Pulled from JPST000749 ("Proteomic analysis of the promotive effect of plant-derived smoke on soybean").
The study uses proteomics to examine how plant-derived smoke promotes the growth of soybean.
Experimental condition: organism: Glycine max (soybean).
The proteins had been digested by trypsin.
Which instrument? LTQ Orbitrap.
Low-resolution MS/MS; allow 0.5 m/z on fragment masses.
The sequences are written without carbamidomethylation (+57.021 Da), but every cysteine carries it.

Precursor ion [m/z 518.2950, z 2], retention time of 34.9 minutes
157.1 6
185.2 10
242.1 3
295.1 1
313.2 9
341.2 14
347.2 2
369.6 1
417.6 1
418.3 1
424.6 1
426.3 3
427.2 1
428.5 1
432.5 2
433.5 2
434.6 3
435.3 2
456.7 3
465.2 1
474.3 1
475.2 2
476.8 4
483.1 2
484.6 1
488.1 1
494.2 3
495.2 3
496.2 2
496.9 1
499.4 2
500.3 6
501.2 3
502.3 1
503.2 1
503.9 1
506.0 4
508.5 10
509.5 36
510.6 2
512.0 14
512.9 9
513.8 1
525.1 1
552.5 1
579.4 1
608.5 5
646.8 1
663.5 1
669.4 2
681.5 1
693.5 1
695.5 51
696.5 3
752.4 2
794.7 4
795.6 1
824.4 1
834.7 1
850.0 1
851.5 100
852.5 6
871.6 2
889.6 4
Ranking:
1. AIGVSNFSIK 0.99
Modified residues: none
Formula: C47H78N12O14
Precursor mass error: -0.6 ppm
Share of listed intensity explained: 69%
Bond coverage: 6 of 9
Precursor neutral mass: 1034.575 Da
Order not shown by the fragments: A1-I2, F7-I9
Assignments:
851.5 → y8
695.5 → y6
509.5 → p-H2O++
341.2 → b4
185.2 → b2
313.2 → a4
157.1 → a2
852.5 → y8 13C
608.5 → y5
794.7 → y7
889.6 → b9
426.3 → y8++
696.5 → y6 13C
494.2 → y4
795.6 → y7 13C